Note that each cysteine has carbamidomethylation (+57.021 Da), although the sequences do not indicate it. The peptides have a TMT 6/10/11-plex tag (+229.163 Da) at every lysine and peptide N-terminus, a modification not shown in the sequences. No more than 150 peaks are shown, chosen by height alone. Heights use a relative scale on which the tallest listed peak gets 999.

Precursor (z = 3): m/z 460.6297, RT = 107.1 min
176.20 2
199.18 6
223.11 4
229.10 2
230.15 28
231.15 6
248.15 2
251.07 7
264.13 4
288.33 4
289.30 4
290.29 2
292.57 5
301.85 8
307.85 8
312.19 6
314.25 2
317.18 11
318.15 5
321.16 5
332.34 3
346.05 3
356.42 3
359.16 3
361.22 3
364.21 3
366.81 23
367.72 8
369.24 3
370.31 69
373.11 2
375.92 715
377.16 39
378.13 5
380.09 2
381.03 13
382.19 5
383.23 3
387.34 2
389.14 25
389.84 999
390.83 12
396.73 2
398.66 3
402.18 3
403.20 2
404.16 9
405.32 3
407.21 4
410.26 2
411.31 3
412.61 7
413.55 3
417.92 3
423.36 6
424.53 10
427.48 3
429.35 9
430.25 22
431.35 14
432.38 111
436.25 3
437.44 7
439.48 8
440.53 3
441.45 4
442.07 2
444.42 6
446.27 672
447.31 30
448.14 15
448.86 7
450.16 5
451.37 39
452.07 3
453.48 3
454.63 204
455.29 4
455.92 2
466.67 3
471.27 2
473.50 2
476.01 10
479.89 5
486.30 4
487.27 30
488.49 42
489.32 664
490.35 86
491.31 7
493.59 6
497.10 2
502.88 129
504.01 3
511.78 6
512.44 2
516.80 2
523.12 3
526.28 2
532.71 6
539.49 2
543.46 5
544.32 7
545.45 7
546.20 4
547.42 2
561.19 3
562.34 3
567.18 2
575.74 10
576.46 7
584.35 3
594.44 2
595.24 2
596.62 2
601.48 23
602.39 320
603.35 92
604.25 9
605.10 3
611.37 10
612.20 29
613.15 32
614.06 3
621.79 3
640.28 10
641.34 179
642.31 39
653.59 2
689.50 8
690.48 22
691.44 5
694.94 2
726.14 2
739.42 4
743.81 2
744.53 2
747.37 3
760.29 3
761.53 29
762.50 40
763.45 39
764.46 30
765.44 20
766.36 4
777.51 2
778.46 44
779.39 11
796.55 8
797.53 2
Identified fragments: 370.31: y4^2+; 389.84: b6^2+; 430.25: b2; 446.27: b7^2+; 454.63: p-H2O^3+; 487.27: b3; 489.32: y2; 490.35: y2 isotope; 502.88: b8^2+; 602.39: y3; 603.35: y3 isotope; 641.34: b5; 642.31: b5 isotope; 778.46: b6; 779.39: b6 isotope
Likeliest peptide: SIGPGHLIK
How sure: very strong
Chemical formula: C58[13C]8H112N14[15N]2O15
Calculated monoisotopic mass: 1378.8702 Da
Mass error: -2.1 ppm
Intensity explained: 66%
Backbone bonds with an ion: 6 of 8
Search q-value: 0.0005
Precursor neutral mass: 1378.867 Da

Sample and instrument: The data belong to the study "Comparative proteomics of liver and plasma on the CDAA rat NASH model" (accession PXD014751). Species sampled: Rattus norvegicus. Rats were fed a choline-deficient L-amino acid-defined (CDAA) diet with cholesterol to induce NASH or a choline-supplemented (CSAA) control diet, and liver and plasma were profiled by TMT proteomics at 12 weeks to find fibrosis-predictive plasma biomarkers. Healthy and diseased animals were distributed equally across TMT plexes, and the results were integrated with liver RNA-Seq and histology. Proteins were digested with trypsin. Spectra from Orbitrap Fusion Lumos, fragmentation method CID. The fragment scans are low resolution (about ±0.5 m/z).